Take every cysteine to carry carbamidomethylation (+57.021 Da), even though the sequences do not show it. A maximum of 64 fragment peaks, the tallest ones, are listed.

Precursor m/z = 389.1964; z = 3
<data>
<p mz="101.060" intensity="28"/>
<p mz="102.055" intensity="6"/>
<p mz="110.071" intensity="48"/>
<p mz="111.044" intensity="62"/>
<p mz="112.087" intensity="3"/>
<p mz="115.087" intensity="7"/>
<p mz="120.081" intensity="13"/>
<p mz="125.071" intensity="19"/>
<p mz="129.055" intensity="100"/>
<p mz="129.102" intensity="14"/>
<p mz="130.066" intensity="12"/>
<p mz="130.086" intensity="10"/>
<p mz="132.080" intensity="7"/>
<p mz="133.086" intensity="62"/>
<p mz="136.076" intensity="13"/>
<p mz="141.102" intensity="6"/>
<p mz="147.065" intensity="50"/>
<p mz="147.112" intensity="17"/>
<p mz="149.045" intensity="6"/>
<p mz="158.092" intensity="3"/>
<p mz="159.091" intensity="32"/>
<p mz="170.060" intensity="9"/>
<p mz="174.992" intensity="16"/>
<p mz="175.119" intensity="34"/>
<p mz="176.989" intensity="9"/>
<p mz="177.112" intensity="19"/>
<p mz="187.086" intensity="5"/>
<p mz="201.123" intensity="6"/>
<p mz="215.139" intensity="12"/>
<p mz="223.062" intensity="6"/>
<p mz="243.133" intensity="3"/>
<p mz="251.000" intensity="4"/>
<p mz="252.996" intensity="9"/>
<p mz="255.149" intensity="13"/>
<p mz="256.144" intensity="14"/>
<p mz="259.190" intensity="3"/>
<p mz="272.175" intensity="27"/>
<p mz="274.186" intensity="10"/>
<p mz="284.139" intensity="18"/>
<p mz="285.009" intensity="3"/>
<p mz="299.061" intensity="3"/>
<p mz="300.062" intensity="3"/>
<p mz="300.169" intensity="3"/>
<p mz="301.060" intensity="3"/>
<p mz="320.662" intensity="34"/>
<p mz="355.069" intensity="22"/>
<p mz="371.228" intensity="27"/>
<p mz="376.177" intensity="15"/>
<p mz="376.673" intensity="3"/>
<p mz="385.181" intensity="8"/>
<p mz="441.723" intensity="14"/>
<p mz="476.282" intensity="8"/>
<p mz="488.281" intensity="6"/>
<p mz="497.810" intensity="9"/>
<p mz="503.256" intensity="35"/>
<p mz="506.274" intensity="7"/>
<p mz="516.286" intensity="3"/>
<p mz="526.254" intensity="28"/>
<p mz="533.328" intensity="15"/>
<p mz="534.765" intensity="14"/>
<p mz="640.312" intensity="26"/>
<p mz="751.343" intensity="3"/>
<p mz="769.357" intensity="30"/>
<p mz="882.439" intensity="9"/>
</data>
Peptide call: PWLEHDNVR (0.99)
Modified residues: none
Monoisotopic mass: 1164.5676 Da
Matched intensity: 36%
Precursor neutral mass: 1164.567 Da
Residues the ladder does not order: D6-N7
Explained peaks:
ion	m/z
y(1)	175.119
y(2)	274.186
y(4)	503.256
y(5)	640.312
y(5) 2+	320.662
y(6)	769.357
y(6) 2+	385.181
y(7)	882.439
y(7) 2+	441.723
y(8) 2+	534.765
b(2)	284.139
y(1)-NH3	158.092
y(6)-H2O	751.343
y(6)-H2O 2+	376.177
y(6)-NH3 2+	376.673
y(8)-NH3 2+	526.254
a(2)	256.144
Imm-E	102.055
Imm-H	110.071
Imm-R-NH3	112.087
Imm-W	159.091

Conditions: Cleavage enzyme: trypsin. The measurements used Q Exactive HF as the mass spectrometer and HCD for fragmentation.